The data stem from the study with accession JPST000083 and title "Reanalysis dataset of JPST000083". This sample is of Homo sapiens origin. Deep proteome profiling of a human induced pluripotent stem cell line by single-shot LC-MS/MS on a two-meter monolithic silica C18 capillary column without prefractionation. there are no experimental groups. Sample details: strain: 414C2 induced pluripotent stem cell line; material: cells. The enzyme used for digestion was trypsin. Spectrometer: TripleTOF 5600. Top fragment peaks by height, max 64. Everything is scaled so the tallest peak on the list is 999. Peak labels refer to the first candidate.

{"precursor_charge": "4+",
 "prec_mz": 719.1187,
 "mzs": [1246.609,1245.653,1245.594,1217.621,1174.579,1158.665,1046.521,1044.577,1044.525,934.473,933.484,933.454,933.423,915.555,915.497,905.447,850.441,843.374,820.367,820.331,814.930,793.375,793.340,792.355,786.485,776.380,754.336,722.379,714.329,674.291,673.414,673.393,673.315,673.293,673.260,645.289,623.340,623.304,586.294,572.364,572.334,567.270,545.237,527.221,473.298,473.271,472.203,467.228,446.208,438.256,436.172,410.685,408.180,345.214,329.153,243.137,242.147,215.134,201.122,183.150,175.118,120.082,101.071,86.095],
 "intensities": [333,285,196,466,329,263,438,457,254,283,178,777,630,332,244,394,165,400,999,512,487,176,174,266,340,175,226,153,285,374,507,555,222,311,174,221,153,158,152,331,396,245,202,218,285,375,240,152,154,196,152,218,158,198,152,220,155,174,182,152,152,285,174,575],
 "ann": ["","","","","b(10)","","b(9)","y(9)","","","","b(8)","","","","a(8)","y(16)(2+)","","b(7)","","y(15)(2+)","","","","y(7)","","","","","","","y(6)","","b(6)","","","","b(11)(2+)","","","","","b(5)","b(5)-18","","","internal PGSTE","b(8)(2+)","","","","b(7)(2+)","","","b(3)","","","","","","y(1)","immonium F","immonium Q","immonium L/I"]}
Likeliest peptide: RGDESQFLLQAPGSTELEELTVQVAR (prob. 90%)
Theoretical neutral mass: 2872.4567 Da; Precursor error: -3.8 ppm; Share of listed intensity explained: 41%; Cleavages seen: 12 of 25; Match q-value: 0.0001; Protein match: Cilia- and flagella-associated protein 298 (CFAP298, P57076); Organism: Homo sapiens